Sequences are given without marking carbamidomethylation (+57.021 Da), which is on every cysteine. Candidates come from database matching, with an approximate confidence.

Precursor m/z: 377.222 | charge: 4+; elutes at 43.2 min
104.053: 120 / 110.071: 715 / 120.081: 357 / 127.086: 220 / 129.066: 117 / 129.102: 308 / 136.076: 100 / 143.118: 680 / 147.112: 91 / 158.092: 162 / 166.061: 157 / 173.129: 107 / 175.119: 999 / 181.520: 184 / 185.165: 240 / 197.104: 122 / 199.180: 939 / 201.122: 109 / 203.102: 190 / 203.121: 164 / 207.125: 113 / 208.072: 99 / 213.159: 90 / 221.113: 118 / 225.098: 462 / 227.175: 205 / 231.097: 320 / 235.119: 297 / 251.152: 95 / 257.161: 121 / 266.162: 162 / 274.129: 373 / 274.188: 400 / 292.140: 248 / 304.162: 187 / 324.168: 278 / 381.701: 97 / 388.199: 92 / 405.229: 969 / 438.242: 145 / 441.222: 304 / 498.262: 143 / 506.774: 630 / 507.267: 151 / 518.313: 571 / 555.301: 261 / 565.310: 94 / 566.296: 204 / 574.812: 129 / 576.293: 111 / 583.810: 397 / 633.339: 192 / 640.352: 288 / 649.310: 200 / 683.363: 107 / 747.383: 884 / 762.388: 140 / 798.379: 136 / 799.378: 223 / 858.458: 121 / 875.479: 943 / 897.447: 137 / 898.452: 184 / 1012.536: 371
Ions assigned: 175.119: y1 | 274.188: y2 | 405.229: y3 | 518.313: y4 | 633.339: y5 | 747.383: y6 | 875.479: y7 | 438.242: y7(2+) | 1012.536: y8 | 506.774: y8(2+) | 555.301: y9(2+) | 583.810: y10(2+) | 640.352: y11(2+) | 227.175: b2 | 158.092: y1-17 | 257.161: y2-17 | 388.199: y3-17 | 858.458: y7-17 | 498.262: y8-17(2+) | 199.180: a2 | 207.125: internal PH-28 | 235.119: internal PH | 266.162: internal HK | 292.140: internal GPH | 104.053: immonium M | 110.071: immonium H
Assignment: ILLGPHKNDLMVR
ID confidence: firm, 99%
Modified residues: none
Calculated mass: 1504.8548 Da
Bonds covered: 11 of 12
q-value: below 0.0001
Organism: Toxoplasma gondii
Measured neutral mass: 1504.859 Da
Residues whose order the peaks leave open: none

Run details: The sample analysed here came from Toxoplasma gondii ME49. Conditions of this sample: strain: ME49; extract: in-gel tryptic digest. Digestion was done with trypsin. The spectra were recorded on Orbitrap Eclipse.